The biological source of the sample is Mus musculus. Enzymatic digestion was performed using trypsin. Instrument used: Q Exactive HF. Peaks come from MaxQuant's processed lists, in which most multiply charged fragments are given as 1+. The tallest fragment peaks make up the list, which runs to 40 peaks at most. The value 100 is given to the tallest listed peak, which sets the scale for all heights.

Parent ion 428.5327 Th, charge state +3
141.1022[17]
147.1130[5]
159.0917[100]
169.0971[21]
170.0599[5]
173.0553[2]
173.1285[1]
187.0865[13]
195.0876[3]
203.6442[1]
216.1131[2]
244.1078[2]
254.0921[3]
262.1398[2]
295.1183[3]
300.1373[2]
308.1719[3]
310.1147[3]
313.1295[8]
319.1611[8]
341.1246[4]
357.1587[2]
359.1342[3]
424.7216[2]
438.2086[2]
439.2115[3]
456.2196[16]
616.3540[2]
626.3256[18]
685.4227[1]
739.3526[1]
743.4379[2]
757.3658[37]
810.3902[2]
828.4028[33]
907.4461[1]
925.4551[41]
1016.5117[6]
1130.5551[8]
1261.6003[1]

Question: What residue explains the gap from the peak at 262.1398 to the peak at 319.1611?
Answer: For a gap of 57.0213, the match is glycine (G), with residue mass 57.0215.

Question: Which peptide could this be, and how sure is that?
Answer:
1) DGWPAMGIHGDK | 0.99

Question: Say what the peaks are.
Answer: 147.1130 y(1) | 262.1398 y(2) | 319.1611 y(3) | 456.2196 y(4) | 626.3256 y(6) | 757.3658 y(7) | 828.4028 y(8) | 925.4551 y(9) | 173.0553 b(2) | 359.1342 b(3) | 438.2086 y(4)-18 | 739.3526 y(7)-18 | 810.3902 y(8)-18 | 907.4461 y(9)-18 | 341.1246 b(3)-18 | 141.1022 internal PA-28 | 169.0971 internal PA | 195.0876 internal HG | 216.1131 internal GW-28 | 244.1078 internal GW | 300.1373 internal PAM | 308.1719 internal GIH | 310.1147 internal HGD | 357.1587 internal PAMG | 439.2115 internal MGIH | 159.0917 Imm-W